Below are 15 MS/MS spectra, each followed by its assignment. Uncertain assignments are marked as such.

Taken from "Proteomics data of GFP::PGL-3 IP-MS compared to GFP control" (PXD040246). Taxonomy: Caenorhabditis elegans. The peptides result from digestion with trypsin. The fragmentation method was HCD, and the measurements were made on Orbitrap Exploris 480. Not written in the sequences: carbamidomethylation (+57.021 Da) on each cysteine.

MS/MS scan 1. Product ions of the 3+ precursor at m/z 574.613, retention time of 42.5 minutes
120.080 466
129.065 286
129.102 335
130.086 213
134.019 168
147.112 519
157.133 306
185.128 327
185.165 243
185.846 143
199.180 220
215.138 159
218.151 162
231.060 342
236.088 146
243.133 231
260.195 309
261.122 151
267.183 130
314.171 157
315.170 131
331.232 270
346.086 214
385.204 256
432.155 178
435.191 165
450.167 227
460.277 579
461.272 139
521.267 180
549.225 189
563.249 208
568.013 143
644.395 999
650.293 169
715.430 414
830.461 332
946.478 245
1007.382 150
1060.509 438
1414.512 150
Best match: GASSM[+15.9949]IVDDDAAIEALK (secure, 99%)
Elemental formula: C71H120N18O29S
Bonds covered: 11 of 16
Protein's organism: Caenorhabditis elegans
Matched peaks:
129.065,b2
129.102,y1-18
130.086,y1-17
147.112,y1
157.133,internal-AI-28
185.128,internal-AI
215.138,internal-IE-28
231.060,internal-DD
243.133,internal-IE
260.195,y2
314.171,internal-AIE
331.232,y3
346.086,internal-DDD
385.204,internal-AAIE
432.155,b5-18
435.191,internal-SSM[+15.9949]I
450.167,b5
460.277,y4
563.249,b6
644.395,y6
715.430,y7
830.461,y8
1007.382,b10
1060.509,y10

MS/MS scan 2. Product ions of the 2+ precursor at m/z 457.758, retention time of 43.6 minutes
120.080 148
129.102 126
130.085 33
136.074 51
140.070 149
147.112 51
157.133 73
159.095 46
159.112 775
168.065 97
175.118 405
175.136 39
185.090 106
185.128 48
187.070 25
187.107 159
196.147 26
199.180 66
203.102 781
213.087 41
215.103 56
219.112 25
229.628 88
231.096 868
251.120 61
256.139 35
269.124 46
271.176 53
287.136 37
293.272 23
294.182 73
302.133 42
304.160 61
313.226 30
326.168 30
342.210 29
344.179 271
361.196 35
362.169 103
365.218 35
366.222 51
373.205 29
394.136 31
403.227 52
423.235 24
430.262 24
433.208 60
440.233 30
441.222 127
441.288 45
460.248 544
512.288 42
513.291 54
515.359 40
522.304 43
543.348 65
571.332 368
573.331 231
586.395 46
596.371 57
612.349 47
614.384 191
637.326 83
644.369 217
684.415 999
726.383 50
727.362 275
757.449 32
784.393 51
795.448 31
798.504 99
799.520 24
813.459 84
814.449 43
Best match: TELLPWR (secure, 99%)
Elemental formula: C43H67N11O11
Bonds covered: 5 of 6
Protein's organism: Caenorhabditis elegans
Matched peaks:
175.118,y1
203.102,a2
213.087,b2-18
231.096,b2
326.168,b3-18
344.179,b3
361.196,y2
441.222,y3-17
571.332,y4
684.415,y5
795.448,y6-18
813.459,y6

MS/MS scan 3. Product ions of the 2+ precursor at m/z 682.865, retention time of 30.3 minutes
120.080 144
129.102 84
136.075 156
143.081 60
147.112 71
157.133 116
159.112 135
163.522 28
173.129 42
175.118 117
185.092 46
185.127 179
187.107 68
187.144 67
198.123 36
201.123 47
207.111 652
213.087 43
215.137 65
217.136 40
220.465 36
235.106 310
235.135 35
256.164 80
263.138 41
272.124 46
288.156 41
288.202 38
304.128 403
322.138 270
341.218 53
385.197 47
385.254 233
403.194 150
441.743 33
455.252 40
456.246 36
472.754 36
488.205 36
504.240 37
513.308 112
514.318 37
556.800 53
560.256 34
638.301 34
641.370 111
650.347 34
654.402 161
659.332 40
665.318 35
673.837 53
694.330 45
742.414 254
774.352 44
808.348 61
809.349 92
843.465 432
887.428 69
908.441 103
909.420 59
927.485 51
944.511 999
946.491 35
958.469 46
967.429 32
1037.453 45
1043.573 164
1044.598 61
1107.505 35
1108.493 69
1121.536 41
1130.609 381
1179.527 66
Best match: SFSVTTTQQPIR (secure, 99%)
Elemental formula: C59H97N17O20
Bonds covered: 10 of 11
Protein's organism: Caenorhabditis elegans
Matched peaks:
120.080,imm(F)
159.112,internal-SV-28
173.129,internal-VT-28
175.118,y1
187.107,internal-SV
201.123,internal-VT
207.111,a2
235.106,b2
288.156,internal-SVT
288.202,y2
304.128,b3-18
322.138,b3
385.254,y3
403.194,b4-18
472.754,y8^2
504.240,b5-18
513.308,y4
556.800,y10-18^2
641.370,y5
742.414,y6
843.465,y7
927.485,y8-17
944.511,y8
1043.573,y9
1130.609,y10

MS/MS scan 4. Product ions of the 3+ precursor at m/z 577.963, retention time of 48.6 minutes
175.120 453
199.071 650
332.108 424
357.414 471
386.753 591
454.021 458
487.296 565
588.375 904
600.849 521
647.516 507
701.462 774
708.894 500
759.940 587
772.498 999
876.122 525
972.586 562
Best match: EDASEDLAEAITAIKR (probable, 90%)
Elemental formula: C72H122N20O29
Bonds covered: 7 of 15
Protein's organism: Caenorhabditis elegans
Matched peaks:
175.120,y1
332.108,internal-SED
386.753,y7^2
588.375,y5
600.849,y11^2
701.462,y6
708.894,y13^2
772.498,y7
972.586,y9

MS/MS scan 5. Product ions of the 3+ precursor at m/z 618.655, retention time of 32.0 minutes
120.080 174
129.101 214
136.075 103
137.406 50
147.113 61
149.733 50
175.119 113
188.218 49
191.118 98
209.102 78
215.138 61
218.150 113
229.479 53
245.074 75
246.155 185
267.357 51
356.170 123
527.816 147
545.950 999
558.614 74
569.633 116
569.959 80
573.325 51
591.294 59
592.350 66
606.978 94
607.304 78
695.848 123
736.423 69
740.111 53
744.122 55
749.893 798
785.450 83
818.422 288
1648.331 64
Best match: FAHGEEELRPSLIEAR (probable, 90%)
Elemental formula: C81H128N24O26
Bonds covered: 7 of 15
Protein's organism: Caenorhabditis elegans
Matched peaks:
120.080,imm(F)
175.119,y1
191.118,a2
209.102,internal-AH
246.155,y2
356.170,b3
527.816,y9^2
545.950,y14^3
569.633,y15^3
749.893,y13^2
785.450,y7
818.422,y14^2

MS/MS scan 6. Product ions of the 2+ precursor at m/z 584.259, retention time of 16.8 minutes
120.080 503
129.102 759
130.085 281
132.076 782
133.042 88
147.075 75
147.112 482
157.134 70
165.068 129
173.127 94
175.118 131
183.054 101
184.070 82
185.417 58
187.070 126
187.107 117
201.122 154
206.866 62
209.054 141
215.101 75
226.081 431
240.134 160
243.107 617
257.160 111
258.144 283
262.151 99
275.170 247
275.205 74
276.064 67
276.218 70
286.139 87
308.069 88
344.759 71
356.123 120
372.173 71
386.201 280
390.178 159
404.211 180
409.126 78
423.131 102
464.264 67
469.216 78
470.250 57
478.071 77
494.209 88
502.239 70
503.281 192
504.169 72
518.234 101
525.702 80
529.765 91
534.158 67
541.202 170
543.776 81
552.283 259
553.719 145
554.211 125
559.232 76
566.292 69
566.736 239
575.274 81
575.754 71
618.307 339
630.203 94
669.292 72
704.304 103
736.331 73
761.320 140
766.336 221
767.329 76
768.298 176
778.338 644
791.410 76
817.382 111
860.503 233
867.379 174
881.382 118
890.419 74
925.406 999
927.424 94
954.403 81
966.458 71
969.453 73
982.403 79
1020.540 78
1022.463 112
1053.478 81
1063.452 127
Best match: NQFCDVEQK (secure, 99%)
Elemental formula: C48H74N14O18S
Bonds covered: 8 of 8
Protein's organism: Caenorhabditis elegans
Matched peaks:
120.080,imm(F)
129.102,y1-18
130.085,y1-17
133.042,imm(C(cam))
147.112,y1
187.107,internal-DV-28
215.101,internal-DV
226.081,b2-17
243.107,b2
257.160,y2-18
258.144,y2-17
275.170,y2
276.064,internal-CD
386.201,y3-18
390.178,b3
404.211,y3
423.131,internal-FCD
503.281,y4
518.234,y8-18^2
575.754,p-17^2
618.307,y5
761.320,y6-17
778.338,y6
925.406,y7
1053.478,y8

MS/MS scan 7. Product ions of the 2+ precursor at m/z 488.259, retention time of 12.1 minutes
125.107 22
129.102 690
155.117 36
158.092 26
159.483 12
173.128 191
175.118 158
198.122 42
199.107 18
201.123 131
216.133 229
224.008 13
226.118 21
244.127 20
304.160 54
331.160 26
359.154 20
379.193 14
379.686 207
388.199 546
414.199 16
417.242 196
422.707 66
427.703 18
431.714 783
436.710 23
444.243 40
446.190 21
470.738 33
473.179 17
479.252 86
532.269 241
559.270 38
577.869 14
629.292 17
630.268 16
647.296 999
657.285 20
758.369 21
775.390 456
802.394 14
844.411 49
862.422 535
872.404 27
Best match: LSKDDIER (secure, 99%)
Elemental formula: C40H70N12O16
Bonds covered: 7 of 7
Protein's organism: Caenorhabditis elegans
Matched peaks:
158.092,y1-17
173.128,a2
175.118,y1
198.122,internal-SK-18
201.123,b2
216.133,internal-SK
244.127,internal-KD
304.160,y2
331.160,internal-SKD
359.154,internal-KDD
379.193,y6-18^2
379.686,y6-17^2
388.199,y6^2
417.242,y3
422.707,y7-18^2
431.714,y7^2
444.243,b4
479.252,p-18^2
532.269,y4
559.270,b5
629.292,y5-18
630.268,y5-17
647.296,y5
758.369,y6-17
775.390,y6
844.411,y7-18
862.422,y7

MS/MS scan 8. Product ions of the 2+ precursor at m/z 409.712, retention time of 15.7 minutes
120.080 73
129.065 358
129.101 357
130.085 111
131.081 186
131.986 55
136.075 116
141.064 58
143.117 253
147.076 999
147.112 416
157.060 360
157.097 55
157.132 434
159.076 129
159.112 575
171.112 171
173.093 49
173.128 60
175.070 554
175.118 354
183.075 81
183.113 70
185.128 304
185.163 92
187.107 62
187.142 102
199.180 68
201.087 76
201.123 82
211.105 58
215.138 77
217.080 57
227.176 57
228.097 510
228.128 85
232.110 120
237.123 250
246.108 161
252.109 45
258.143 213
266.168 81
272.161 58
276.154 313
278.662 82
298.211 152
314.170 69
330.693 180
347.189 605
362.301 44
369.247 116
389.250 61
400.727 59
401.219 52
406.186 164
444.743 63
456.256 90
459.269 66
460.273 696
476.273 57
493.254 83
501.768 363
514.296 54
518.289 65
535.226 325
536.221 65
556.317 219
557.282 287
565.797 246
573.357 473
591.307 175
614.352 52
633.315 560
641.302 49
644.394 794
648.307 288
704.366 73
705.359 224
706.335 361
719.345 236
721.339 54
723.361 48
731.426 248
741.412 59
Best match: VAIEACR (uncertain, 45%); VALEACR (uncertain, 45%)
Leucine and isoleucine cannot be told apart here.
Matched peaks for the leading candidate:
143.117,a2
171.112,b2
175.118,y1
406.186,y3
535.226,y4
648.307,y5
719.345,y6

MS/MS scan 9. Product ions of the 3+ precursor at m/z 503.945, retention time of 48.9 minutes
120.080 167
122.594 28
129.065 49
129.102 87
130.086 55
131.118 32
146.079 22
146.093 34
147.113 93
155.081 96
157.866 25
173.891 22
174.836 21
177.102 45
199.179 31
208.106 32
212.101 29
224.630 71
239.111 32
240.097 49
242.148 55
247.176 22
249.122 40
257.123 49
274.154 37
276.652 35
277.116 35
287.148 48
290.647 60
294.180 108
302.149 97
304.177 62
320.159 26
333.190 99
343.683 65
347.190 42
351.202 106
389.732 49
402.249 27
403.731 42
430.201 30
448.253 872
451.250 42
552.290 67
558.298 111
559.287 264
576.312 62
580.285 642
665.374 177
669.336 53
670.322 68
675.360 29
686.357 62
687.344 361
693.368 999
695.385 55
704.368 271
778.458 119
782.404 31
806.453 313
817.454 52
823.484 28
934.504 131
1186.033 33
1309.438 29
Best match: FRFELLQQPGFK (secure, 99%)
Elemental formula: C73H108N18O17
Bonds covered: 10 of 11
Protein's organism: Caenorhabditis elegans
Matched peaks:
120.080,imm(F)
129.102,y1-18
130.086,y1-17
147.113,y1
155.081,internal-PG
224.630,y4^2
242.148,internal-LQ
249.122,internal-FE-28
257.123,internal-QQ
277.116,internal-FE
287.148,b2-17
290.647,b4^2
294.180,y2
302.149,internal-PGF
304.177,b2
333.190,y3-18
347.190,b5^2
351.202,y3
403.731,b6^2
448.253,y4
451.250,b3
552.290,a4
559.287,y5-17
576.312,y5
580.285,b4
665.374,a5
675.360,b5-18
687.344,y6-17
693.368,b5
704.368,y6
778.458,a6
806.453,b6
817.454,y7
934.504,b7

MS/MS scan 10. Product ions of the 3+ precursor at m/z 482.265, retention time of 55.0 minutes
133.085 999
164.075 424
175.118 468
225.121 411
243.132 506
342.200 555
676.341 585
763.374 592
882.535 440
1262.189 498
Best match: LEVLNLSDCLIR (probable, 90%)
Elemental formula: C62H109N17O20S
Bonds covered: 5 of 11
Protein's organism: Caenorhabditis elegans
Matched peaks:
175.118,y1
225.121,b2-18
243.132,b2
342.200,b3
676.341,y5
763.374,y6

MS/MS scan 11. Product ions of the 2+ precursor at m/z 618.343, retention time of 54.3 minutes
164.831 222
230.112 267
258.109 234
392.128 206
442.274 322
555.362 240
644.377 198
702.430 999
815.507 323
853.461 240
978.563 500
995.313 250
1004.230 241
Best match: QEYIFLPIGR (secure, 99%)
Elemental formula: C59H90N14O15
Bonds covered: 5 of 9
Protein's organism: Caenorhabditis elegans
Matched peaks:
230.112,a2
258.109,b2
442.274,y4
555.362,y5
702.430,y6
815.507,y7
978.563,y8

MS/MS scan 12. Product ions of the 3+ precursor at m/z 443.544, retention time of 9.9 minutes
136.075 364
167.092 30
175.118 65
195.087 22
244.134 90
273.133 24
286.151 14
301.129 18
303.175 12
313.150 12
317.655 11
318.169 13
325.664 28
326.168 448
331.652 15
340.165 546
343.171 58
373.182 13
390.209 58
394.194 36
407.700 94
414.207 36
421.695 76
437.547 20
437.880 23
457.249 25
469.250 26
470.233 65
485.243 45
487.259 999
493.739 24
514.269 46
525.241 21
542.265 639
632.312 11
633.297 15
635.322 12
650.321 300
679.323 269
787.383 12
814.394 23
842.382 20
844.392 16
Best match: GITQSYIDEM[+15.9949]R (favoured, 75%)
Matched peaks:
136.075,imm(Y)
175.118,y1
331.652,y5-17^2
340.165,y5^2
421.695,y6^2
437.547,p-18^3
437.880,p-17^3
469.250,b5-18
470.233,b5-17
487.259,b5
632.312,b6-18
633.297,b6-17
650.321,b6
679.323,y5
842.382,y6

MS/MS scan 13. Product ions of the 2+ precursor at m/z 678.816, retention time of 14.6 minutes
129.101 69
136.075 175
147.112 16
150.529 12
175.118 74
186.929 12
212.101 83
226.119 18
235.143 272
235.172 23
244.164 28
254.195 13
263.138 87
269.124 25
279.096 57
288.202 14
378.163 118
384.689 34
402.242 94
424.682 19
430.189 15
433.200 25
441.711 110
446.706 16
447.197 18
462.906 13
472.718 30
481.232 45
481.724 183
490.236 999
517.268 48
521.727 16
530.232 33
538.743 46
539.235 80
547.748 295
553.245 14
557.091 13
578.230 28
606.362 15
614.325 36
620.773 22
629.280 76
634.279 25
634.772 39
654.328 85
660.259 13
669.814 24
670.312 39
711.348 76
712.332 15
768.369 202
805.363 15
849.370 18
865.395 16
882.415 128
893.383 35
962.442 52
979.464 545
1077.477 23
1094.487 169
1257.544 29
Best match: VYDPNGGHDNLR (secure, 99%)
Elemental formula: C57H85N19O20
Bonds covered: 11 of 11
Protein's organism: Caenorhabditis elegans
Matched peaks:
136.075,imm(Y)
175.118,y1
212.101,internal-PN
235.143,a2
263.138,b2
269.124,internal-PNG
279.096,internal-YD
288.202,y2
378.163,b3
384.689,y7^2
402.242,y3
433.200,y8-17^2
441.711,y8^2
481.232,y9-18^2
481.724,y9-17^2
490.236,y9^2
517.268,y4
538.743,y10-18^2
539.235,y10-17^2
547.748,y10^2
578.230,internal-PNGGHD
620.773,y11-17^2
629.280,y11^2
654.328,y5
669.814,p-18^2
711.348,y6
768.369,y7
865.395,y8-17
882.415,y8
962.442,y9-17
979.464,y9
1077.477,y10-17
1094.487,y10
1257.544,y11

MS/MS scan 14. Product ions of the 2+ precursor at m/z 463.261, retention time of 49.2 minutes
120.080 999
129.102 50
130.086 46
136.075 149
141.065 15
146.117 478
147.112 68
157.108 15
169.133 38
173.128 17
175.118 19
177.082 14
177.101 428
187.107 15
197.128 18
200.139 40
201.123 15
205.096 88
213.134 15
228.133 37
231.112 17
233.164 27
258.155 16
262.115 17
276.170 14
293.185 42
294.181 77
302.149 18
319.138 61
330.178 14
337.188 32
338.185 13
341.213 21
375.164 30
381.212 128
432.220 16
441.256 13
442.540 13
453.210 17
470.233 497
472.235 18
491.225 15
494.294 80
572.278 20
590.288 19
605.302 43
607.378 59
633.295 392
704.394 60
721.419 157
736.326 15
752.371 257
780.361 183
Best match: GFNLISFK (secure, 99%)
Elemental formula: C45H68N10O11
Bonds covered: 6 of 7
Protein's organism: Caenorhabditis elegans
Matched peaks:
120.080,imm(F)
129.102,y1-18
130.086,y1-17
147.112,y1
173.128,internal-IS-28
177.101,a2
200.139,internal-NL-28
201.123,internal-IS
205.096,b2
228.133,internal-NL
262.115,internal-FN
276.170,y2-18
294.181,y2
319.138,b3
341.213,internal-NLI
381.212,y3
432.220,b4
494.294,y4
607.378,y5
704.394,y6-17
721.419,y6

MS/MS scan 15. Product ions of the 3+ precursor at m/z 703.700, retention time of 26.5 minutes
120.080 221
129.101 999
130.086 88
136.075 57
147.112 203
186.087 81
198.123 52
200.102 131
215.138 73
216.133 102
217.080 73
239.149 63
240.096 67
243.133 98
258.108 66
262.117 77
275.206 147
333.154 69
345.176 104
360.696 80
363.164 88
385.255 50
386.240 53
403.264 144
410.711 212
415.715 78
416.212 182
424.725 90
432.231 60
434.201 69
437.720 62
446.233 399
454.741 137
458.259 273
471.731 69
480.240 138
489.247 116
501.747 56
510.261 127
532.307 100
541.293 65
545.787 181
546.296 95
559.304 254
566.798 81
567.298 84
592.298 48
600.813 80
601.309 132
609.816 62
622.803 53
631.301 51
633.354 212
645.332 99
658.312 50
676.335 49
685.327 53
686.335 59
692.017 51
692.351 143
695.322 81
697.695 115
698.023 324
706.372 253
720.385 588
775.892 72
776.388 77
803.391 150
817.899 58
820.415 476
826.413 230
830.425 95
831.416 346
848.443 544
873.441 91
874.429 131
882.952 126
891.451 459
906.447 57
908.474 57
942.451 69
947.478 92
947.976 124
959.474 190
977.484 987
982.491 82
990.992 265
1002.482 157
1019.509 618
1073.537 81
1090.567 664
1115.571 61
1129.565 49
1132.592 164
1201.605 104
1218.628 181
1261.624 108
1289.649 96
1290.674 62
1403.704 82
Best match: KSEITFNAQLEQSTEQKK (secure, 99%)
Elemental formula: C90H149N25O33
Bonds covered: 17 of 17
Matched peaks:
120.080,imm(F)
129.101,y1-18
130.086,y1-17
147.112,y1
186.087,internal-NA
198.123,b2-18
200.102,internal-AQ
215.138,internal-IT
216.133,b2
217.080,internal-SE
240.096,internal-EQ-18
243.133,internal-EI
258.108,internal-EQ
262.117,internal-FN
275.206,y2
333.154,internal-FNA
345.176,b3
360.696,y6^2
363.164,internal-TFN
385.255,y3-18
386.240,y3-17
403.264,y3
410.711,b7^2
415.715,y7-18^2
416.212,y7-17^2
424.725,y7^2
434.201,internal-TFNA
437.720,b8-17^2
446.233,b8^2
458.259,b4
480.240,y8-18^2
489.247,y8^2
501.747,b9-17^2
510.261,b9^2
532.307,y4
541.293,b5-18
545.787,y9^2
559.304,b5
566.798,b10^2
567.298,b10^2 isotope
600.813,y10-18^2
601.309,y10-17^2
609.816,y10^2
622.803,b11-17^2
633.354,y5
645.332,y11^2
697.695,p-18^3
698.023,p-17^3
706.372,b6
720.385,y6
775.892,y13^2
776.388,y13^2 isotope
803.391,b7-17
817.899,y14-17^2
820.415,b7
826.413,y14^2
830.425,y7-18
831.416,y7-17
848.443,y7
873.441,b8-18
874.429,b8-17
882.952,y15^2
891.451,b8
947.478,y16^2
947.976,y16^2 isotope
959.474,y8-18
977.484,y8
990.992,y17^2
1002.482,b9-17
1019.509,b9
1073.537,y9-17
1090.567,y9
1115.571,b10-17
1132.592,b10
1201.605,y10-17
1218.628,y10
1261.624,b11
1403.704,y12